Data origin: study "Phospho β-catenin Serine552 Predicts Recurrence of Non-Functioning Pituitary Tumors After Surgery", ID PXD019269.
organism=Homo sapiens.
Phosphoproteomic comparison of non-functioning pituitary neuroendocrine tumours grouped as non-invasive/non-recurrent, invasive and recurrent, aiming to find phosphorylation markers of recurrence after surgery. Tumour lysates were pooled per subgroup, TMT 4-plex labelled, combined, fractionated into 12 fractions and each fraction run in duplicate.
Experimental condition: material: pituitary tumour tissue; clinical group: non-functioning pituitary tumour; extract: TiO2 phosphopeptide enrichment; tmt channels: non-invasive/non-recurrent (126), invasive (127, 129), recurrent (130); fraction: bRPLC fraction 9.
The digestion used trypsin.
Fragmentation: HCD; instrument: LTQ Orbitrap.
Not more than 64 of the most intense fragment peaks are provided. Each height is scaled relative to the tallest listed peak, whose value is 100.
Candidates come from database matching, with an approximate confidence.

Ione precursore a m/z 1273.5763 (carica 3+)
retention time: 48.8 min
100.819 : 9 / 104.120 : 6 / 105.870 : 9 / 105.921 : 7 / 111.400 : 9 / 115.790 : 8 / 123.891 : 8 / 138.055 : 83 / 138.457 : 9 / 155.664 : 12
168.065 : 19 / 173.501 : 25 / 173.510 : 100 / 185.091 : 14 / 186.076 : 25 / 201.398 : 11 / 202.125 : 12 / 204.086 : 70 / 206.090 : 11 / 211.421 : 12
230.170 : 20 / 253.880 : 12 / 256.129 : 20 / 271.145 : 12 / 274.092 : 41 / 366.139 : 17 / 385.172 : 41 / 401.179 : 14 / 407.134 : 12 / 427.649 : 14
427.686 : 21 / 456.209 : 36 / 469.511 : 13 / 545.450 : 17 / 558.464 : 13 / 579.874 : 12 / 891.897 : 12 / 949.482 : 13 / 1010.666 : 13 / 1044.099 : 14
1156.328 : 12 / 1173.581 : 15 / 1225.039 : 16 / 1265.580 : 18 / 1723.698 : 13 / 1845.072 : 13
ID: [Acetyl]-AAAEAANC[Carbamidomethyl]IM[Oxidation]EVSC[Carbamidomethyl]GQAESSEK[TMT6plex]PNAEDM[Oxidation]TSK[TMT6plex]
Estimated confidence: tentative, 60%
Other candidates: another sequence or form - tentative, 40%
Fragment assignments: [(385.172, "b4"), (456.209, "b5"), (230.170, "tag ion"), (256.129, "b3"), (1265.580, "y19++"), (185.091, "b2"), (949.482, "y13++")]